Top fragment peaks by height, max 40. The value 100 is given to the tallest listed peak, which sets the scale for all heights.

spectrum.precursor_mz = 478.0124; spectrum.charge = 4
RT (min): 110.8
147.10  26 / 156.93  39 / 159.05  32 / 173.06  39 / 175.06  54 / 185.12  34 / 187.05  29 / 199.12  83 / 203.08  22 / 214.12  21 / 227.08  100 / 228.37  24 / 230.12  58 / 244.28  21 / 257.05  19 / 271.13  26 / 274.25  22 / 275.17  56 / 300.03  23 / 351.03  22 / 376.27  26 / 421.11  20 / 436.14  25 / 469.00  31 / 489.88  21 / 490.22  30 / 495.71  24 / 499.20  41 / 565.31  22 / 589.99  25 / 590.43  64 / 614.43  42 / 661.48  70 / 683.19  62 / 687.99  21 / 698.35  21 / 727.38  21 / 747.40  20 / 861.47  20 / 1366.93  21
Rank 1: VSDNEDFLKSLATLTKK
Reliability: firm
Other contenders: none
Modifications: none | Theoretical neutral mass: 1908.0204 Da | Explained intensity: 33% | Backbone bonds with an ion: 10 of 16 | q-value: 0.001 | Source protein: Protein-arginine deiminase type-4 (Padi4, Q9Z183) | Protein's organism: Mus musculus | Order taken from the database: V1-S2, D3-N4, D6-L8, S10-L11, T13-L14
Ions assigned: 147.10 [y1] | 275.17 [y2] | 376.27 [y3] | 590.43 [y5] | 661.48 [y6] | 861.47 [y8] | 495.71 [y9^2+] | 683.19 [y12^2+] | 747.40 [y13^2+] | 187.05 [b2] | 159.05 [a2] | 274.25 [a3]

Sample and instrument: Organism: Mus musculus. The protein sample was treated with trypsin for digestion. Fragments were measured at unit resolution, so match them within 0.5 m/z.